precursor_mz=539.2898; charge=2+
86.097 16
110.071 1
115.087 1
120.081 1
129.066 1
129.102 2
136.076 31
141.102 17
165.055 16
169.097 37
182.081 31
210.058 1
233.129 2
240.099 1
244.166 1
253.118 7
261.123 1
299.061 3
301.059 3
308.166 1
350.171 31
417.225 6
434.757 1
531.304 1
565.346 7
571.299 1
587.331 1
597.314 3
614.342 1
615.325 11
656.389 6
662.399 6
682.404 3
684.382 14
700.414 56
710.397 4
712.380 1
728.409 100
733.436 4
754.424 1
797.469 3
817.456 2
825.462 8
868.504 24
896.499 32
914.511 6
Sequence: YPRPTLPAY (prob. 0.99)
Modifications: none | Molecular formula: C52H76N12O13 | Calculated mass: 1076.5655 Da | Precursor error: -0.4 ppm | Share of listed intensity explained: 87% | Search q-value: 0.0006 | Organism: Nitrososphaera viennensis | Measured neutral mass: 1076.565 Da | Stretches of unproven order: P4-T5
Ions assigned:
86.097 → immonium L/I
136.076 → immonium Y
141.102 → internal-PA-CO
169.097 → internal-PA
182.081 → y1
233.129 → a2
253.118 → y2
261.123 → b2
308.166 → b5++
350.171 → y3
417.225 → b3
565.346 → internal-PRPTL
587.331 → a5
597.314 → b5-H2O
615.325 → b5
662.399 → internal-PRPTLP
700.414 → a6
710.397 → b6-H2O
728.409 → b6
797.469 → a7
817.456 → y7
825.462 → b7
868.504 → a8
896.499 → b8
914.511 → y8

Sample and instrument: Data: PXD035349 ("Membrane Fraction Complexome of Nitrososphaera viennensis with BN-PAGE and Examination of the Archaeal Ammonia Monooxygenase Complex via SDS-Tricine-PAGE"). This one is from Nitrososphaera viennensis EN76. Sample details: strain: EN76; material: membrane fraction; medium: freshwater medium with ammonium chloride and pyruvate; setting: continuous bioreactor culture; extract: n-dodecyl-beta-D-maltoside solubilised membrane proteins, gel bands. The protein sample was treated with trypsin for digestion. Tandem mass spectra were obtained on Q Exactive HF. Processing: isotope clusters collapsed and converted to charge 1; other peaks left as measured.